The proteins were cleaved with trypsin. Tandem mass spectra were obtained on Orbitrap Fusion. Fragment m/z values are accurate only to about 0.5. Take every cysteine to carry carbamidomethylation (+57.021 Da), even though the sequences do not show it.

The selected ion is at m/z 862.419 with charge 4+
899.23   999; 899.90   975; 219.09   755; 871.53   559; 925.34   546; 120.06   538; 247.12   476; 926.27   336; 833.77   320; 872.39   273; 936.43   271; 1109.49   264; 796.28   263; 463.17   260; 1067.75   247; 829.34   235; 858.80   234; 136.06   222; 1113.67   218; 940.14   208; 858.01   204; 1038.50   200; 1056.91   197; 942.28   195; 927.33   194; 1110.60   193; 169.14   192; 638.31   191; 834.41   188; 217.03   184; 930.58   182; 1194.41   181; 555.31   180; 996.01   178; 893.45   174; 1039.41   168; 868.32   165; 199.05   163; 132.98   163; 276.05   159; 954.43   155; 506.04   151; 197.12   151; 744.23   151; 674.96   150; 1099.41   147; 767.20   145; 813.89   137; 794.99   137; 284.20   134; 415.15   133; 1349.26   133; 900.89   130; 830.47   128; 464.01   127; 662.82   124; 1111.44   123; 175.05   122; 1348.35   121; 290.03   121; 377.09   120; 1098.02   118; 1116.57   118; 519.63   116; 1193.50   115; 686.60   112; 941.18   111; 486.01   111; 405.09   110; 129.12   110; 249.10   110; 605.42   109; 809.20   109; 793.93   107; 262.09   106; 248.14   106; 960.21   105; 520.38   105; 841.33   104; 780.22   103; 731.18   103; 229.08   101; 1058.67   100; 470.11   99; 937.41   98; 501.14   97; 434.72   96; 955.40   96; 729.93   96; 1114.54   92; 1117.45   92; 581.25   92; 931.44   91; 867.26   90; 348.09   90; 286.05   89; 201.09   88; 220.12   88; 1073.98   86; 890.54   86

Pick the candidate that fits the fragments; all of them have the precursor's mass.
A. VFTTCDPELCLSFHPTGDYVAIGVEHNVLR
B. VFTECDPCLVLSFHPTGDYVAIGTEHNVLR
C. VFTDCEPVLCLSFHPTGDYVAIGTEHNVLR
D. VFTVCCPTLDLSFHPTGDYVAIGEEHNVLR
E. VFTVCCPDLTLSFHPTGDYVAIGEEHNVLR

Final answer: C, VFTDCEPVLCLSFHPTGDYVAIGTEHNVLR. Match counts for b and y ions: 11 for A, 29 for B, 31 for C, 11 for D and 11 for E.

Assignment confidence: confident
Interpreted peaks: 120.06 [immonium F], 136.06 [immonium Y], 175.05 [y1], 219.09 [a2], 229.08 [b2-H2O], 247.12 [b2], 348.09 [b3], 434.72 [y7^2], 463.17 [b4], 501.14 [y4], 638.31 [y5], 833.77 [y22^3], 858.01 [precursor-H2O^4], 868.32 [y7], 871.53 [y16^2], 899.23 [y24^3], 925.34 [y8], 926.27 [y8 isotope], 940.14 [y17^2], 1038.50 [y9], 1039.41 [y9 isotope], 1056.91 [y19^2], 1109.49 [y10], 1110.60 [y10 isotope], 1113.67 [y20^2], 1193.50 [y21^2 or a10], 1348.35 [y24^2]